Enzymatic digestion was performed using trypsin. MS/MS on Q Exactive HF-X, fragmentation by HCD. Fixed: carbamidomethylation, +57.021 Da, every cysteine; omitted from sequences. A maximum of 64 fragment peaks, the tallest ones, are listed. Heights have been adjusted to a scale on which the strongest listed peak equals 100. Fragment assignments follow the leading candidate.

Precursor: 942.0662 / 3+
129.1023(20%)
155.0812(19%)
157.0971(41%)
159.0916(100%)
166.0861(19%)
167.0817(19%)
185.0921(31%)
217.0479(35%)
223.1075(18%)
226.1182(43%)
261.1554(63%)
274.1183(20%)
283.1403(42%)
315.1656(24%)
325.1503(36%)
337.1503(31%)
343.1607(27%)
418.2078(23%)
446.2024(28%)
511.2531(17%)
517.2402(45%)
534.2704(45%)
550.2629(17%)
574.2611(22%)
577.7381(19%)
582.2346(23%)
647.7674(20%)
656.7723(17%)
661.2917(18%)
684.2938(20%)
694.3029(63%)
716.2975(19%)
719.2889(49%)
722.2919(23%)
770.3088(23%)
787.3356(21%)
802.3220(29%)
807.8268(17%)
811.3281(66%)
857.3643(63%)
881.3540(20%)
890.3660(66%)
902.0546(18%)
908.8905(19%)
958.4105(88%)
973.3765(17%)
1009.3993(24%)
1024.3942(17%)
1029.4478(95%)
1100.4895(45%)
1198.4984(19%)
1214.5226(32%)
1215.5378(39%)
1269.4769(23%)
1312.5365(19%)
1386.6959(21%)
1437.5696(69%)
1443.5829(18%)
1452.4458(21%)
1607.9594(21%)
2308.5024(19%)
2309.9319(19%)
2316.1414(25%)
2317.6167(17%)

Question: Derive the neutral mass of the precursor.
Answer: 2823.177 Da; that is (m/z − 1.00728) times 3.

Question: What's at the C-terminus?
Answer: K, that is, lysine.

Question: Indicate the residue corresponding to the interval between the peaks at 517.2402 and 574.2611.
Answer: The interval measures 57.0209 and matches glycine (G), residue mass 57.0215.

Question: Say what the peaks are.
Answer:
y_2 +NK	261.1554
y_4 +CI	534.2704
y_5 +C	694.3029
y_6 +Y	857.3643
y_7 +T	958.4105
y_8 +A	1029.4478
y_9 +A	1100.4895
y_10 +N	1214.5226
b_2 +GP	155.0812
b_3 +Q	283.1403
b_4 +Y	446.2024
b_5 +A	517.2402
b_6 +G	574.2611
b_7 +S	661.2917
b_10 +TSC	1009.3993
y_1-H2O	129.1023
a_4	418.2078
W immonium	159.0916

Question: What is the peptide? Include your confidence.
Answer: GPQYAGSTSCPSGSSWNAATYCCINK
Reliability: 99%
Could also be: none in contention

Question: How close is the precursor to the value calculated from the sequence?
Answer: m/z calculated: 942.0635. Resulting error: +2.9 ppm.

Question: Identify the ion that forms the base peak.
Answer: m/z 159.0916 corresponds to W immonium, i.e. the immonium ion of tryptophan.